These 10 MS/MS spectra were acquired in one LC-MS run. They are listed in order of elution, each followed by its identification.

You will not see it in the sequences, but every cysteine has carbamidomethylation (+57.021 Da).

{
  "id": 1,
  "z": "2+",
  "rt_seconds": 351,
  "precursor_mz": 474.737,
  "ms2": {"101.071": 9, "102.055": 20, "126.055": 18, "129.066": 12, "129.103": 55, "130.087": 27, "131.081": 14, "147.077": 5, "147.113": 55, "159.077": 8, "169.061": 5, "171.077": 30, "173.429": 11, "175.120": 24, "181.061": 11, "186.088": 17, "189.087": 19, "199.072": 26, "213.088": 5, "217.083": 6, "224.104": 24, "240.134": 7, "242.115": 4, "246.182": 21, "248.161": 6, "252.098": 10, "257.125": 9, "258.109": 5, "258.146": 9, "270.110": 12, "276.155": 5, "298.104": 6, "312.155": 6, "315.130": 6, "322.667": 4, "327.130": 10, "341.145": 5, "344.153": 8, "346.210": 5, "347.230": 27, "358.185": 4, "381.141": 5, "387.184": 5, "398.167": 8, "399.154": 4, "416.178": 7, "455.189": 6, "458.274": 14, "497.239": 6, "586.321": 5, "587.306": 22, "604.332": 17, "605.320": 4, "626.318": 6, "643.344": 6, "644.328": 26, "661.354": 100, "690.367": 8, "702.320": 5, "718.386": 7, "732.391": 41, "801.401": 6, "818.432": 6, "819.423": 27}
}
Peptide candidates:
- ESAGQETVK [99%]
Interpreted peaks:
101.071 → Imm-Q
102.055 → a(1)
129.066 → int(AG)
129.103 → y(1)-H2O
130.087 → y(1)-NH3
131.081 → int(SA-CO)
147.113 → y(1)
159.077 → int(SA)
186.088 → int(GQ)
189.087 → a(2)
199.072 → b(2)-H2O
217.083 → b(2)
246.182 → y(2)
257.125 → int(AGQ)
258.109 → int(QE)
270.110 → b(3)-H2O
315.130 → int(GQE)
322.667 → y(6)-NH3²⁺
327.130 → b(4)-H2O
347.230 → y(3)
358.185 → y(7)-NH3²⁺
416.178 → int(GQET)
455.189 → b(5)-H2O
586.321 → y(5)-H2O
587.306 → y(5)-NH3
604.332 → y(5)
643.344 → y(6)-H2O
644.328 → y(6)-NH3
661.354 → y(6)
732.391 → y(7)
819.423 → y(8)

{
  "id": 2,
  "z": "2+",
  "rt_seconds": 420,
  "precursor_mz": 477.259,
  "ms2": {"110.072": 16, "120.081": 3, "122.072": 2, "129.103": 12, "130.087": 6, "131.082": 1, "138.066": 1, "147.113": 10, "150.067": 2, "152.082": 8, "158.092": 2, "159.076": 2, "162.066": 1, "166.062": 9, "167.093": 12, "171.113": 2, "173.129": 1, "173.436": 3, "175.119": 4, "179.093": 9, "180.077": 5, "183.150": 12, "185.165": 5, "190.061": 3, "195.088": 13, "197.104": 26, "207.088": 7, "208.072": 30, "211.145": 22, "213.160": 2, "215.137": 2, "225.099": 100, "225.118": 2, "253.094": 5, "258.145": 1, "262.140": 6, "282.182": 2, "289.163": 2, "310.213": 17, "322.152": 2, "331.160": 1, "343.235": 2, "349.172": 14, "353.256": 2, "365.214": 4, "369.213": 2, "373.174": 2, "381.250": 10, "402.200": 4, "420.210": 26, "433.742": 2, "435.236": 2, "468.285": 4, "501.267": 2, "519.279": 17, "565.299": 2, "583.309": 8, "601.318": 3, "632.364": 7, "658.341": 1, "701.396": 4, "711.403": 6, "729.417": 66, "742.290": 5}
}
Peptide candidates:
- SHPLVASDK [99%]
Interpreted peaks:
110.072 → Imm-H
129.103 → y(1)-H2O
130.087 → y(1)-NH3
131.082 → int(AS-CO)
147.113 → y(1)
159.076 → int(AS)
171.113 → int(VA)
183.150 → int(PL-CO)
185.165 → int(LV-CO)
197.104 → a(2)
207.088 → b(2)-H2O
211.145 → int(PL)
213.160 → int(LV)
225.099 → b(2)
258.145 → int(VAS)
262.140 → y(2)
310.213 → int(PLV)
322.152 → b(3)
331.160 → y(3)-H2O
349.172 → y(3)
365.214 → y(7)²⁺
373.174 → int(VASD)
381.250 → int(PLVA)
402.200 → y(4)-H2O
420.210 → y(4)
433.742 → y(8)²⁺
435.236 → b(4)
468.285 → int(PLVAS)
501.267 → y(5)-H2O
519.279 → y(5)
583.309 → int(PLVASD)
632.364 → y(6)
711.403 → y(7)-H2O
729.417 → y(7)

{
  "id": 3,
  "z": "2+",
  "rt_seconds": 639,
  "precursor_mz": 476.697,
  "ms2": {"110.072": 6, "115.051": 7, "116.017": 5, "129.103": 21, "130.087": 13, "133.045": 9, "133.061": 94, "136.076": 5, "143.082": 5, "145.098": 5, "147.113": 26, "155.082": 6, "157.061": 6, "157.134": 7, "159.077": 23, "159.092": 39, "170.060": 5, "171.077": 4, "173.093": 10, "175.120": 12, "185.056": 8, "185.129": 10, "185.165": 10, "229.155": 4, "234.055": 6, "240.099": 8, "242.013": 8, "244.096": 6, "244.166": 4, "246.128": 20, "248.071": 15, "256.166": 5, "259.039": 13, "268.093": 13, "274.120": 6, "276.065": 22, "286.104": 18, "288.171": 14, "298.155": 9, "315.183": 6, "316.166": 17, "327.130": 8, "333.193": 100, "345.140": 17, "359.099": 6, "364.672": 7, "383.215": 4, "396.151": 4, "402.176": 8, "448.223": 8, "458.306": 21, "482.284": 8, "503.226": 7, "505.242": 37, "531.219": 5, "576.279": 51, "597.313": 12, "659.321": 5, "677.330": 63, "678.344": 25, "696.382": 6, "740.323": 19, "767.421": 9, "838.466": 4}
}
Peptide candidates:
- DCTAGDWK [99%]
Interpreted peaks:
129.103 → y(1)-H2O
130.087 → y(1)-NH3
133.045 → Imm-C(cam)
145.098 → int(TA-CO)
147.113 → y(1)
155.082 → int(TA-H2O)
159.092 → Imm-W
173.093 → int(TA)
248.071 → a(2)
276.065 → b(2)
315.183 → y(2)-H2O
316.166 → y(2)-NH3
333.193 → y(2)
345.140 → int(TAGD)
359.099 → b(3)-H2O
448.223 → y(3)
505.242 → y(4)
576.279 → y(5)
659.321 → y(6)-H2O
677.330 → y(6)

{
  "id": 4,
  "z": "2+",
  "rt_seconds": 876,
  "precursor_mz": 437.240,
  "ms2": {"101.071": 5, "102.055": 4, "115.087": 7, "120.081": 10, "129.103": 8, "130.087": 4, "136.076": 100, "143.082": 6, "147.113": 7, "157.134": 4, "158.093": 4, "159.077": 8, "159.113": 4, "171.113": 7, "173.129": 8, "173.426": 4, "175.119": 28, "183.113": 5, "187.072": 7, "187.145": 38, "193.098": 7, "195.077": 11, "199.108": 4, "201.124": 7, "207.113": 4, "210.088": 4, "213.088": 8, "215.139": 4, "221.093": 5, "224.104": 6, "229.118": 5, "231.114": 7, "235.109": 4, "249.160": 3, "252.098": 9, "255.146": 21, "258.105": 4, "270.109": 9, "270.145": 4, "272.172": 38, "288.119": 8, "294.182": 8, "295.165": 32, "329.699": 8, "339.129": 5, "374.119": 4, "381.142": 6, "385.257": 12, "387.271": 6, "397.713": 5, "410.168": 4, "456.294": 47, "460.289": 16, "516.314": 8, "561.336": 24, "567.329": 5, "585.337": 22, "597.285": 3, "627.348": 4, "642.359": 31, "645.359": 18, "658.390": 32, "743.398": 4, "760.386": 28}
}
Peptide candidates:
- IDEELVR [90%]
Interpreted peaks:
102.055 → Imm-E
158.093 → y(1)-NH3
175.119 → y(1)
201.124 → a(2)
229.118 → b(2)
387.271 → y(3)
516.314 → y(4)
627.348 → y(5)-H2O
645.359 → y(5)
760.386 → y(6)

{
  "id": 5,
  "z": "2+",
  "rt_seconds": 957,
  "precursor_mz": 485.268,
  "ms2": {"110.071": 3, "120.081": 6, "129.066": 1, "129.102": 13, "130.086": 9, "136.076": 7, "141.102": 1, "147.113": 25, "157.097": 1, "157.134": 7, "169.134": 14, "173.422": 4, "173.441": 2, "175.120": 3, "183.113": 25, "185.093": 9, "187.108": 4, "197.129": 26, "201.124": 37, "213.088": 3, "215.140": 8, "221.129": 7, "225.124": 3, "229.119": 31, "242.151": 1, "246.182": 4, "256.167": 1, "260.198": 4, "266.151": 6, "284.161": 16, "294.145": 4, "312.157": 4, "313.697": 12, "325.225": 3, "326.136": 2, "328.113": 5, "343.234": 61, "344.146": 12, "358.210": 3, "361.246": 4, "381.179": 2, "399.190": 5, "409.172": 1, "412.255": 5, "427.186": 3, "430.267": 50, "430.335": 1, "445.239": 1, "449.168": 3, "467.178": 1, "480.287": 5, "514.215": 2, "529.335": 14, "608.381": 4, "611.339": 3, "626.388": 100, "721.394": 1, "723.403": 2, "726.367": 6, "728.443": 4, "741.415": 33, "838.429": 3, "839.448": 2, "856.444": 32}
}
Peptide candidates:
- LDDPVSPVK [99%]
Interpreted peaks:
129.102 → y(1)-H2O
130.086 → y(1)-NH3
147.113 → y(1)
157.097 → int(SP-CO)
169.134 → int(PV-CO)
185.093 → int(SP)
187.108 → int(VS)
197.129 → int(PV)
201.124 → a(2)
213.088 → int(DP)
229.119 → b(2)
246.182 → y(2)
256.167 → y(5)-H2O²⁺
266.151 → int(PVS-H2O)
284.161 → int(PVS)
312.157 → int(DPV)
313.697 → y(6)²⁺
325.225 → y(3)-H2O
326.136 → b(3)-H2O
328.113 → int(DDP)
343.234 → y(3)
344.146 → b(3)
399.190 → int(DPVS)
412.255 → y(4)-H2O
427.186 → int(DDPV)
430.267 → y(4)
529.335 → y(5)
608.381 → y(6)-H2O
626.388 → y(6)
723.403 → y(7)-H2O
741.415 → y(7)
838.429 → y(8)-H2O
856.444 → y(8)

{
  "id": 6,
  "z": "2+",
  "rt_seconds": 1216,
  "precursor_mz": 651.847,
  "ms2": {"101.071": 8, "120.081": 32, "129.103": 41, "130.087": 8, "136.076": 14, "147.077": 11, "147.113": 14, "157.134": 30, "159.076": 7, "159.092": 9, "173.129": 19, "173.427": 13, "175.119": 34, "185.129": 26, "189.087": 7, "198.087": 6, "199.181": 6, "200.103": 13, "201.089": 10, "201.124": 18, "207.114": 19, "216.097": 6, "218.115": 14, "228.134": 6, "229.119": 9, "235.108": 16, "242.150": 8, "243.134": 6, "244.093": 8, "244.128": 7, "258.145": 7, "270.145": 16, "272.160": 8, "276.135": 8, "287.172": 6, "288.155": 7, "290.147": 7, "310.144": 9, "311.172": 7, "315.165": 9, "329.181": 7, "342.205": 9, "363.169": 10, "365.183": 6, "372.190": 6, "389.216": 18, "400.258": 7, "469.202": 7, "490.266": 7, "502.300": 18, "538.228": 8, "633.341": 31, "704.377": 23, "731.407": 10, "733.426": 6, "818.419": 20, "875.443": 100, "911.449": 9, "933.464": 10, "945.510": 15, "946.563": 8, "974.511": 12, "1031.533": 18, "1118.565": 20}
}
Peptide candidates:
- LASGVGNAMIVDR [99%]
Interpreted peaks:
157.134 → a(2)
159.076 → int(AS)
175.119 → y(1)
185.129 → b(2)
198.087 → int(ASG-H2O)
216.097 → int(ASG)
244.128 → int(SGV)
272.160 → b(3)
290.147 → y(2)
311.172 → b(4)-H2O
315.165 → int(ASGV)
329.181 → b(4)
372.190 → y(3)-NH3
389.216 → y(3)
502.300 → y(4)
633.341 → y(5)
704.377 → y(6)
818.419 → y(7)
875.443 → y(8)
974.511 → y(9)
1031.533 → y(10)
1118.565 → y(11)

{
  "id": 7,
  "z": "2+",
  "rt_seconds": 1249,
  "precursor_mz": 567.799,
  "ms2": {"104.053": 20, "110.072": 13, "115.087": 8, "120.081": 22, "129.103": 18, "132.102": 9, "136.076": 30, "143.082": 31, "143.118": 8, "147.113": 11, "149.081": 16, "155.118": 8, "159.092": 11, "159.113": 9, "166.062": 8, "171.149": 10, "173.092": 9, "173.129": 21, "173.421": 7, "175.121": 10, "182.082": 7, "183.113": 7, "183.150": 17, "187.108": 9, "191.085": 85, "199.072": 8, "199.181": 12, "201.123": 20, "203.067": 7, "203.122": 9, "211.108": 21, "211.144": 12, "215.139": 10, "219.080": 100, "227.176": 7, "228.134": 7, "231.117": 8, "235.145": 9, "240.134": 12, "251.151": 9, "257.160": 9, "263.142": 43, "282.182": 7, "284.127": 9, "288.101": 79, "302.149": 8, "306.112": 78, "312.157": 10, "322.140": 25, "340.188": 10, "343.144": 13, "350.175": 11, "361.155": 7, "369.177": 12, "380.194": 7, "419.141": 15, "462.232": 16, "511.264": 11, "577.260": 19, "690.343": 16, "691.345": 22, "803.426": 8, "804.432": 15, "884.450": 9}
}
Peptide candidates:
- IHELGFGSFK [85%]
Interpreted peaks:
110.072 → Imm-H
120.081 → Imm-F
129.103 → y(1)-H2O
147.113 → y(1)
251.151 → b(2)
380.194 → b(3)
511.264 → y(9)²⁺
884.450 → y(8)

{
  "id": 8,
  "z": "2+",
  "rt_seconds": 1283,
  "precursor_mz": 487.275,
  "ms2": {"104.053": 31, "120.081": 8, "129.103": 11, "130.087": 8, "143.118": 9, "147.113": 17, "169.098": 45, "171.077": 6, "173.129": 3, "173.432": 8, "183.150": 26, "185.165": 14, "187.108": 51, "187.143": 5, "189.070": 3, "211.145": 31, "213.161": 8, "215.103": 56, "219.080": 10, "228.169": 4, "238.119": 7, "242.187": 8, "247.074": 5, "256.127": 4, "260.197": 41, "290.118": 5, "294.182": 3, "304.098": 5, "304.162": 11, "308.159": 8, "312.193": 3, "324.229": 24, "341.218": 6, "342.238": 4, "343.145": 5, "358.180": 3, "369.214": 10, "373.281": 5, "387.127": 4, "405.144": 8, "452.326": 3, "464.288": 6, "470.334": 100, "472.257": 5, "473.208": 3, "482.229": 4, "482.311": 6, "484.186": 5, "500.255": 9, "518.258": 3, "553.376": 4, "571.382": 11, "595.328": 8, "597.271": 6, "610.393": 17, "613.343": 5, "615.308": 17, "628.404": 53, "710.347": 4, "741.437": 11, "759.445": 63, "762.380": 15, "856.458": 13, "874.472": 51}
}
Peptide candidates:
- VDMGTPILK [99%]
Interpreted peaks:
104.053 → Imm-M
129.103 → y(1)-H2O
130.087 → y(1)-NH3
147.113 → y(1)
183.150 → int(PI-CO)
187.108 → a(2)
189.070 → int(MG)
211.145 → int(PI)
215.103 → b(2)
219.080 → int(DM-CO)
238.119 → int(GTP-H2O)
242.187 → y(2)-H2O
247.074 → int(DM)
256.127 → int(GTP)
260.197 → y(2)
290.118 → int(MGT)
294.182 → int(TPI-H2O)
304.098 → int(DMG)
312.193 → int(TPI)
324.229 → int(PIL)
369.214 → int(GTPI)
373.281 → y(3)
405.144 → int(DMGT)
452.326 → y(4)-H2O
470.334 → y(4)
553.376 → y(5)-H2O
571.382 → y(5)
610.393 → y(6)-H2O
628.404 → y(6)
741.437 → y(7)-H2O
759.445 → y(7)
856.458 → y(8)-H2O
874.472 → y(8)

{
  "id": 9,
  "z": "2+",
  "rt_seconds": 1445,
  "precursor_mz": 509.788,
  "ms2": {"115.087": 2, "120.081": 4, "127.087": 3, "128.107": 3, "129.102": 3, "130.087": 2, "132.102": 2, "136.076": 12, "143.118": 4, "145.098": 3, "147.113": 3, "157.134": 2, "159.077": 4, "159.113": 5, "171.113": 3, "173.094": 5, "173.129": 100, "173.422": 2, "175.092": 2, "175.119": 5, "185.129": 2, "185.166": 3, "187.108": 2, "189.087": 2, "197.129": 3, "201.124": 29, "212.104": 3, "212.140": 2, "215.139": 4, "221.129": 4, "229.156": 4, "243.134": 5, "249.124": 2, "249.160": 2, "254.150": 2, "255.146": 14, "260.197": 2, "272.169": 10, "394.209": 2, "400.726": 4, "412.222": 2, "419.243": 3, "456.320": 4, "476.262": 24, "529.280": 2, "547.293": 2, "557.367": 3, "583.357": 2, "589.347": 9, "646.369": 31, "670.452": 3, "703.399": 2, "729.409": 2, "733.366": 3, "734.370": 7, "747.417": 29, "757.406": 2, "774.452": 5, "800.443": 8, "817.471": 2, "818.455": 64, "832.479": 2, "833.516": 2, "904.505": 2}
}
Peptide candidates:
- SIATGLGFPR [99%]
Interpreted peaks:
120.081 → Imm-F
143.118 → int(GL-CO)
145.098 → int(AT-CO)
157.134 → int(IA-CO)
159.077 → int(TG)
171.113 → int(GL)
173.094 → int(AT)
173.129 → a(2)
175.119 → y(1)
185.129 → int(IA)
201.124 → b(2)
254.150 → b(3)-H2O
255.146 → y(2)-NH3
272.169 → y(2)
400.726 → y(8)-H2O²⁺
412.222 → b(5)-H2O
419.243 → y(3)
476.262 → y(4)
589.347 → y(5)
646.369 → y(6)
729.409 → y(7)-H2O
800.443 → y(8)-H2O
818.455 → y(8)

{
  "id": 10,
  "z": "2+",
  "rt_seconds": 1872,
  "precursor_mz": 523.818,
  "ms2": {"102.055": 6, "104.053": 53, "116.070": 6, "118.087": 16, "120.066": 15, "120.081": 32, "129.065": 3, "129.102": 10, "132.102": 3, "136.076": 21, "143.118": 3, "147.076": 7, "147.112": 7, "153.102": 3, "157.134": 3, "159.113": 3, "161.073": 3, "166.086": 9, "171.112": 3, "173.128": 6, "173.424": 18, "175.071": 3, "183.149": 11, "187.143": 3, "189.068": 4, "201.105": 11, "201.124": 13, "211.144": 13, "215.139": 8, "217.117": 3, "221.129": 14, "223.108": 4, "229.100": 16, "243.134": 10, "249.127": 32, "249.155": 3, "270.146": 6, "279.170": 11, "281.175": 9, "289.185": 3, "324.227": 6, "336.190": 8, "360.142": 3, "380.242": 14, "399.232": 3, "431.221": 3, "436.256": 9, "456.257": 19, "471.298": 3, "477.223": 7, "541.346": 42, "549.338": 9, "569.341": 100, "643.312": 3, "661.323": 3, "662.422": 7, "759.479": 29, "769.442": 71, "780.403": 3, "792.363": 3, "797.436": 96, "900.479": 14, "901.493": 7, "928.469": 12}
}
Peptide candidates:
- SSLPLIFAAK [99%]
Interpreted peaks:
120.081 → Imm-F
129.102 → y(1)-H2O
147.076 → a(2)
147.112 → y(1)
175.071 → b(2)
201.124 → y(2)-NH3
270.146 → b(3)-H2O
289.185 → y(3)
380.242 → y(7)²⁺
436.256 → y(4)
471.298 → y(9)-H2O²⁺
549.338 → y(5)
662.422 → y(6)
759.479 → y(7)

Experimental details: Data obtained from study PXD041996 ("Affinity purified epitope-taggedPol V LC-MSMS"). The sample comes from Arabidopsis thaliana. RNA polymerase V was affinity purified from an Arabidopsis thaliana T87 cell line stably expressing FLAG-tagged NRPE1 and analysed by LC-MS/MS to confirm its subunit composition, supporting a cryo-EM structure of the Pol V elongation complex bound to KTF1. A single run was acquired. Anti-FLAG affinity purification of Pol V from T87 cells, anion exchange, filter-aided urea/IAA processing, trypsin digestion; C18 nanoLC 60 min gradient, Q Exactive data-dependent top 10 HCD. Recorded for this sample: strain: T87 cell line; material: cultured cells; genotype: stably expressing 3xFLAG-10xHis-NRPE1 and GFP; extract: anti-FLAG affinity purified Pol V complex; medium: JPL3 medium. Protein digestion was performed with trypsin. Peptides were fragmented with HCD and the spectra were recorded on Q Exactive.